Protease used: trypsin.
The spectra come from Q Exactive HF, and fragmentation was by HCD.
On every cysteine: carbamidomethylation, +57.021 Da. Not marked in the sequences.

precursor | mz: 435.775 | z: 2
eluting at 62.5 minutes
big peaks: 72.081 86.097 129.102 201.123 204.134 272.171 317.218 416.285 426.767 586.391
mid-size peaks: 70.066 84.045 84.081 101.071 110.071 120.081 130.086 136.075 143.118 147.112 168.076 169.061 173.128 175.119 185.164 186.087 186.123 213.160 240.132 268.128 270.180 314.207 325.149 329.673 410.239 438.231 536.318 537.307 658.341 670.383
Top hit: QGVGLVIGK
Reliability: 0.99
Intensity explained: 69%; Bond coverage: 6 of 8; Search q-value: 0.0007; Stretches of unproven order: Q1-G2, G4-L5
Peak assignments: 72.081 [V immonium], 84.045 [Q-NH3 immonium], 84.081 [K-NH3 immonium], 86.097 [L/I immonium], 101.071 [a1], 129.102 [y1-H2O], 130.086 [y1-NH3], 147.112 [y1], 168.076 [b2-H2O], 169.061 [b2-NH3], 185.164 [int. LV-CO], 186.087 [b2], 186.123 [y2-H2O], 204.134 [y2], 213.160 [int. LV], 268.128 [b3-NH3], 270.180 [int. VGL], 317.218 [y3], 325.149 [b4-NH3], 416.285 [y4], 426.767 [precursor-H2O^2+], 438.231 [b5-NH3], 536.318 [b6-H2O], 537.307 [b6-NH3], 586.391 [y6]